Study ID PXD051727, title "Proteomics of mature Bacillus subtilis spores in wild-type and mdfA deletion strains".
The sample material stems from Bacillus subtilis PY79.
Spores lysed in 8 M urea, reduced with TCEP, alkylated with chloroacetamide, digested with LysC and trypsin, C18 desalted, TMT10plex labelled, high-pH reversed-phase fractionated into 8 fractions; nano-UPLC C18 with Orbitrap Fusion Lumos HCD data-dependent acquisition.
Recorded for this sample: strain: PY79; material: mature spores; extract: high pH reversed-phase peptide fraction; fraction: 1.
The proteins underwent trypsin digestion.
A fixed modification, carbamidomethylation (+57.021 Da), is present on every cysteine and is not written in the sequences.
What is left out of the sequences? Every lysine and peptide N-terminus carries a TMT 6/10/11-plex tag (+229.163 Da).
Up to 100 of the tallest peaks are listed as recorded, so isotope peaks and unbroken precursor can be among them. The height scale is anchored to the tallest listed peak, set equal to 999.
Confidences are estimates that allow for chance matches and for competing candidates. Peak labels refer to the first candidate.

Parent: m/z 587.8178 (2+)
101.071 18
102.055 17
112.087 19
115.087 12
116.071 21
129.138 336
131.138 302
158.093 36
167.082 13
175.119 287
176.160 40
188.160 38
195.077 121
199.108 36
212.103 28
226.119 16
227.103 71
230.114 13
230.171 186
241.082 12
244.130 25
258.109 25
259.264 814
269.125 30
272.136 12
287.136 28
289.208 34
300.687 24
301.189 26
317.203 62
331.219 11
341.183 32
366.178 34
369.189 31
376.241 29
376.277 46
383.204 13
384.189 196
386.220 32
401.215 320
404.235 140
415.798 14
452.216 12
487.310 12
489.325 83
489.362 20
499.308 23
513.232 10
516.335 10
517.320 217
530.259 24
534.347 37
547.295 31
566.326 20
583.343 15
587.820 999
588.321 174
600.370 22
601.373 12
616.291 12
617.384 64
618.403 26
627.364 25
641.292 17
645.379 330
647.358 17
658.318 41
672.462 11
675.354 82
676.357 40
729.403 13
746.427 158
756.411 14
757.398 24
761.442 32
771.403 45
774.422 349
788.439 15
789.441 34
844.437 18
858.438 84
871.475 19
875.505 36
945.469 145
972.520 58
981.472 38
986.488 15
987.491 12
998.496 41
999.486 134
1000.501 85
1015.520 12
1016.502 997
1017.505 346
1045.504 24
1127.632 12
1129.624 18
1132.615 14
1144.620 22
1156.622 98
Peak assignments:
101.07: immonium Q
102.06: immonium E
112.09: immonium R-NH3
129.14: reporter ion
131.14: reporter ion
158.09: y1-NH3
175.12: y1
230.17: tag ion
287.14: y2-NH3
289.21: a1
317.20: b1
376.24: a2
383.20: y3-H2O
384.19: y3-NH3
401.22: y3
404.24: b2
489.33: a3
499.31: b3-H2O
513.23: y4-NH3
517.32: b3
530.26: y4
587.82: precursor²⁺
588.32: precursor²⁺+i
617.38: a4
627.36: b4-H2O
641.29: y5-NH3
645.38: b4
658.32: y5
746.43: a5
756.41: b5-H2O
757.40: b5-NH3
771.40: y6
774.42: b5
858.44: y7
871.48: b6
Candidate peptides:
1. SSIQEPER [0.99]
Mods: only the fixed ones | Elemental formula: C46[13C]4H84N13[15N]O18 | Precursor error: +1.5 ppm | Matched intensity: 53% | Cleavages seen: 7 of 7 | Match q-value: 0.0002 | Protein match: Oxaloacetate tautomerase YisK (yisK, O06724) | Residues: 212-219 | Taxon: Bacillus subtilis | Observed mass: 1173.621 Da